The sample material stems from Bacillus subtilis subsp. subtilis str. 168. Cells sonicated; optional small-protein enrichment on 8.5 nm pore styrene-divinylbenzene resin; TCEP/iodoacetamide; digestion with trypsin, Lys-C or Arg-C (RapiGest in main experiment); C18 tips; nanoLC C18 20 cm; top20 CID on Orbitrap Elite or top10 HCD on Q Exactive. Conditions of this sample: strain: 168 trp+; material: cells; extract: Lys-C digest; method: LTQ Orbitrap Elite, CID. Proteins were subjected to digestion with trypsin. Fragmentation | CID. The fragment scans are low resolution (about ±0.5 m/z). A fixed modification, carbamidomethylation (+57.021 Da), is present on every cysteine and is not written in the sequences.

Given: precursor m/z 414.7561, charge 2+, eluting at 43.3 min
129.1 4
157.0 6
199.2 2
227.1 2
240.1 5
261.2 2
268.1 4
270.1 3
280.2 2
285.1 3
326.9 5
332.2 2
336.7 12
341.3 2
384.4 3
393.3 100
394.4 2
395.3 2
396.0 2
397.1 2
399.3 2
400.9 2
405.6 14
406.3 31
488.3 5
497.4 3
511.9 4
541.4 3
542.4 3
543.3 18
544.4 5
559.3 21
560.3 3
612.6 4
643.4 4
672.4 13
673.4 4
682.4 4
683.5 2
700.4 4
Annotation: {"157.0": "b1", "261.2": "y3", "270.1": "b2", "280.2": "y6++", "336.7": "y7++", "341.3": "b3", "405.6": "p-H2O++", "488.3": "y5", "497.4": "b4", "541.4": "y6-H2O", "559.3": "y6", "560.3": "y6 iso1", "672.4": "y7", "673.4": "y7 iso1", "682.4": "b7", "683.5": "b7 iso1"}
Putative peptide: (carb)-LLARAGGK
Probability correct: 0.85
Other possibilities: other (prob. 0.15)
PTMs: carbamylation on the N-terminus
Molecular formula: C35H65N13O10
Monoisotopic mass: 827.4977 Da
Backbone bonds with an ion: 6 of 7
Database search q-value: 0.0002
Protein's organism: Bacillus subtilis